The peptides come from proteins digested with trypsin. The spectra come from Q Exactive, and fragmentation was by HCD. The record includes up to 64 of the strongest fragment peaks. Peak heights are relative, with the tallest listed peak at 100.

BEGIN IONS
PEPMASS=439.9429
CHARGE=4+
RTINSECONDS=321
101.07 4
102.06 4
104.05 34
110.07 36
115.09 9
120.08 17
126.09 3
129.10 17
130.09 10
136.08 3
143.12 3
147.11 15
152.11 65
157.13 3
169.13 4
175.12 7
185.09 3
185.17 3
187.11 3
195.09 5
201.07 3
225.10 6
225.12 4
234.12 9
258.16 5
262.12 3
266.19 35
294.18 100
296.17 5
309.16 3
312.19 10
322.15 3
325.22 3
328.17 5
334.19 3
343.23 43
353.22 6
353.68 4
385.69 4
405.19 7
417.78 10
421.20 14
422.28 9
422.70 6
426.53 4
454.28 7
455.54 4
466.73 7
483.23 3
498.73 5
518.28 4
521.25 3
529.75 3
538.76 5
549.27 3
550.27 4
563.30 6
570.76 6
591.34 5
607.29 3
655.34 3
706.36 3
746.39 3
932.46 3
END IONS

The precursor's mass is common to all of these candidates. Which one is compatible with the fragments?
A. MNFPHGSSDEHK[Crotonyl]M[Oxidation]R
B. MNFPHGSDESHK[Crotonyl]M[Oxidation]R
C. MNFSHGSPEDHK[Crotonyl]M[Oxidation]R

C

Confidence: 99%
Marked peaks:
102.06,immonium E
104.05,immonium M
110.07,immonium H
120.08,immonium F
175.12,y1
258.16,y2-CH4SO
296.17,y4-CH4SO(2+)
322.15,y2
328.17,y4(2+)
353.68,y5-CH4SO(2+)
385.69,y5(2+)
426.53,y10(3+)
454.28,y3-CH4SO
455.54,y11(3+)
466.73,y7-CH4SO(2+)
498.73,y7(2+)
518.28,y3
538.76,y9-CH4SO(2+)
570.76,y9(2+)
591.34,y4-CH4SO
655.34,y4
706.36,y5-CH4SO
932.46,y7-CH4SO